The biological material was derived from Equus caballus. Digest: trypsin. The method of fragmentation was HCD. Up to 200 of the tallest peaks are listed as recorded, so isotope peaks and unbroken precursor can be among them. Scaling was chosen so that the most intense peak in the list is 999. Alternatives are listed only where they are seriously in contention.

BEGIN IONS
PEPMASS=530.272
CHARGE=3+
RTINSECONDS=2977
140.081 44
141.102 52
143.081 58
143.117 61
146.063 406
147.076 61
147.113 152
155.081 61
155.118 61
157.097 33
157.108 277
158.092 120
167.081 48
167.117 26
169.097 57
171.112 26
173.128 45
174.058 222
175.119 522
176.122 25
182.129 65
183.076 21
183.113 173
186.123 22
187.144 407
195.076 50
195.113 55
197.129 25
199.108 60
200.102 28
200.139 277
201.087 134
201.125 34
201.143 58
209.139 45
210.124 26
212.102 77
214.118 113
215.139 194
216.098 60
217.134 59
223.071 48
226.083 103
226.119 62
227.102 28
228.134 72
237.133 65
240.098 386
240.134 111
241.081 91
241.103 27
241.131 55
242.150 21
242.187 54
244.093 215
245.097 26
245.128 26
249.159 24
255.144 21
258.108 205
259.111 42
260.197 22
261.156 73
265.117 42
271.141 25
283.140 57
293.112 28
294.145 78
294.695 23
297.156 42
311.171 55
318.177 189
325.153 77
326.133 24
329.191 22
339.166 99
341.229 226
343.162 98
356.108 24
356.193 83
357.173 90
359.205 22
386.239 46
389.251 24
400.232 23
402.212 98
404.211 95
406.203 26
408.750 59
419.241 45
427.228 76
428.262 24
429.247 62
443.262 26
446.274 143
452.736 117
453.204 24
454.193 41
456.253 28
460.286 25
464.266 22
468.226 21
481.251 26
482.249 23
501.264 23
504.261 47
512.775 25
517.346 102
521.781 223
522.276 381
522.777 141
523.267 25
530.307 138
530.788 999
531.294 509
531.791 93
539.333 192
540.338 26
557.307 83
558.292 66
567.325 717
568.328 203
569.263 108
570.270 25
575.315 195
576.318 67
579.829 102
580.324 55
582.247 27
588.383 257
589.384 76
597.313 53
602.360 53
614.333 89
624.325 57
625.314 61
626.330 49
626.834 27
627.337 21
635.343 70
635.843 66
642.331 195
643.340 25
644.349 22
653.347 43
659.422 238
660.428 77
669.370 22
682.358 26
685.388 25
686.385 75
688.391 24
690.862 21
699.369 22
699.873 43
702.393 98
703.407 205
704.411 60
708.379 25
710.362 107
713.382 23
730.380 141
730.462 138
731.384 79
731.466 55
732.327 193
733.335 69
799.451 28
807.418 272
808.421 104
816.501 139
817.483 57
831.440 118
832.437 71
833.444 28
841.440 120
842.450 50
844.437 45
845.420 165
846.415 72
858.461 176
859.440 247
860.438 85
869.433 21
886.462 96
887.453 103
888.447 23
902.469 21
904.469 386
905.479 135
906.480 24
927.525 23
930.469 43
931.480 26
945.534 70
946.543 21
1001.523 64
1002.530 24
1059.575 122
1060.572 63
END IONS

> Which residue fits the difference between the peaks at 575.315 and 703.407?
Gap of 128.092 observed, consistent with residue mass 128.095 for lysine (K).

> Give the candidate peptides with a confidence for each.
(ac)-MEQVNELKEKGNK (99%)

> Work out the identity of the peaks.
146.063 -> a1, 147.113 -> y1, 174.058 -> b1, 261.156 -> y2, 318.177 -> y3, 400.232 -> y7-17(2+), 408.750 -> y7(2+), 428.262 -> y4-18, 429.247 -> y4-17, 446.274 -> y4, 464.266 -> y8-18(2+), 521.781 -> y9-17(2+), 557.307 -> y5-18, 558.292 -> y5-17, 575.315 -> y5, 576.318 -> y5 M+1, 579.829 -> y10(2+), 635.343 -> y11-17(2+), 635.843 -> y11-17(2+) M+1, 686.385 -> y6-17, 699.369 -> y12-18(2+), 699.873 -> y12-17(2+), 703.407 -> y6, 704.411 -> y6 M+1, 708.379 -> y12(2+), 816.501 -> y7, 927.525 -> y8-18, 945.534 -> y8, 946.543 -> y8 M+1, 1059.575 -> y9, 1060.572 -> y9 M+1

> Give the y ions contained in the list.
y1, y2, y3, y4, y5, y6, y7, y8, y9, y10 and y12.